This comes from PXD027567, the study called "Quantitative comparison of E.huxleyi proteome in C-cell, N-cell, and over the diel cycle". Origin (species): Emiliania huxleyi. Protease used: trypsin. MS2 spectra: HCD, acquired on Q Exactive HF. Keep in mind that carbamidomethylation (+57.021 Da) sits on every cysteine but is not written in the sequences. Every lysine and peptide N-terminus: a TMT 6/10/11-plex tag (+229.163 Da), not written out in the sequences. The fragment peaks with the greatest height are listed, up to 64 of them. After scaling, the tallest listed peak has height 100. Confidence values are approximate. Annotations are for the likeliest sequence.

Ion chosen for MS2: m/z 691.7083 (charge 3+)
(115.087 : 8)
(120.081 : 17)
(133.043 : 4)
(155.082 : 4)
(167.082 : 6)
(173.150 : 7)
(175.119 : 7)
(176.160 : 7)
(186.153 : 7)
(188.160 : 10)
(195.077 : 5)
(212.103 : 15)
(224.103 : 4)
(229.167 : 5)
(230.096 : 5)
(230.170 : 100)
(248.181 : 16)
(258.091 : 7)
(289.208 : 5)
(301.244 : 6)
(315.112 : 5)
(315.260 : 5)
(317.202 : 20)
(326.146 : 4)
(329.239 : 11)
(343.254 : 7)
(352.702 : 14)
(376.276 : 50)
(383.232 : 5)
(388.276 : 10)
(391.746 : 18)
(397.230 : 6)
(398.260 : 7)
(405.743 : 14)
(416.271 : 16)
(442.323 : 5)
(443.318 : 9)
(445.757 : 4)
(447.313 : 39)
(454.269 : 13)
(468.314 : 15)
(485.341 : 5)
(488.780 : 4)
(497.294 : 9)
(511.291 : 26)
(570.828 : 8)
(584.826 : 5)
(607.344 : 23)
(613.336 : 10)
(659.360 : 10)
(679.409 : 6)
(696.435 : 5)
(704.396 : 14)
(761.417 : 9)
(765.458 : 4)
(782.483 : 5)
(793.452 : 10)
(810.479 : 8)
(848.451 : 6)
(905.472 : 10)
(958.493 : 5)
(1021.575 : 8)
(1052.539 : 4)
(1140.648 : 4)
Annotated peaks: 376.276 = y1 +K, 447.313 = y2 +A, 607.344 = y3 +C, 704.396 = y4 +P, 352.702 = y4^2+, 761.417 = y5 +G, 848.451 = y6 +S, 905.472 = y7 +G, 1052.539 = y8 +F, 329.239 = b1 +V, 485.341 = b2 +R, 696.435 = b4 +PN, 810.479 = b5 +N, 405.743 = b5^2+, 454.269 = b6^2+ +P, 1021.575 = b7 +N, 511.291 = b7^2+, 584.826 = b8^2+ +F, 613.336 = b9^2+ +G, 468.314 = b2-NH3, 679.409 = b4-NH3, 793.452 = b5-NH3, 397.230 = b5-NH3^2+, 445.757 = b6-NH3^2+, 301.244 = a1, 782.483 = a5, 155.082 = int(GP), 212.103 = int(PN), 230.096 = int(PC-CO), 258.091 = int(PC), 315.112 = int(GPC), 326.146 = int(PNN), 120.081 = Imm-F, 133.043 = Imm-C(cam), 230.170 = cleaved tag
Assignment: VRPNNPNFGSGPCAK
Chance of being right: 99%
Close rivals: n/a
Precursor error: +1.9 ppm
Matched intensity: 68%
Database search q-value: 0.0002
Measured neutral mass: 2072.103 Da
Residues whose order the peaks leave open: P3-N4